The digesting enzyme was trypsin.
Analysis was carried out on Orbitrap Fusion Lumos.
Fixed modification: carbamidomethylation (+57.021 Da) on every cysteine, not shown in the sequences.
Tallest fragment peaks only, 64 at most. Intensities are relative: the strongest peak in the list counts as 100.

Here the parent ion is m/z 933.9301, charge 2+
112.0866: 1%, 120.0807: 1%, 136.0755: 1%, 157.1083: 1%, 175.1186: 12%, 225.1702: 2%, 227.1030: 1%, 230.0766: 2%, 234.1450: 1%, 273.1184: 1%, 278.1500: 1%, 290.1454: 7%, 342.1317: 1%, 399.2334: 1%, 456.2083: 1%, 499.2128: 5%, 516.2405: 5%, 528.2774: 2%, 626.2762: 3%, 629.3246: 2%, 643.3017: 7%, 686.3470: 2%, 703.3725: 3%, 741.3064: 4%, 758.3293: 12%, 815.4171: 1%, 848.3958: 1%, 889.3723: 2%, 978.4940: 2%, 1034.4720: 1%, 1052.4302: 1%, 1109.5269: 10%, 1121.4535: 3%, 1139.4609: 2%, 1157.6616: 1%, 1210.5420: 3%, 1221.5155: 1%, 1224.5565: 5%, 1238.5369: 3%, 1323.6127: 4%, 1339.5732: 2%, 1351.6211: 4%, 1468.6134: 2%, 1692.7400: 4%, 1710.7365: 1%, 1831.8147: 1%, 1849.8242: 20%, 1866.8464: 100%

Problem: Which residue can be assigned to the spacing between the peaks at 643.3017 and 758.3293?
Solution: The distance between the peaks is 115.0276, which fits the residue mass of aspartate (D), 115.0269.

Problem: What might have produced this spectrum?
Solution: RLEEDDMYSVLPEDR - firm

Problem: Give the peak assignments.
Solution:
ion	m/z
precursor	1866.8464
y1	175.1186
b6	758.3293
y9	1109.5269
b5	643.3017
y2	290.1454
y4-17	499.2128
y10	1224.5565
y4	516.2405
b11	1351.6211
b14	1692.7400
b6-17	741.3064
b10	1238.5369
b9-18	1121.4535
a10	1210.5420
b5-17	626.2762
b7	889.3723
b9	1139.4609
y11	1339.5732
y5	629.3246
b4	528.2774
y8	978.4940
y12	1468.6134
y14	1710.7365
y1-18	157.1083
b3	399.2334
Imm-R-17	112.0866
y2-17	273.1184
y7	815.4171
b8	1052.4302
internal-PE	227.1030
Imm-Y	136.0755
b10-17	1221.5155
internal-PED	342.1317

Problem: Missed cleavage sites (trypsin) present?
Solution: 1; cleavage was missed after R1.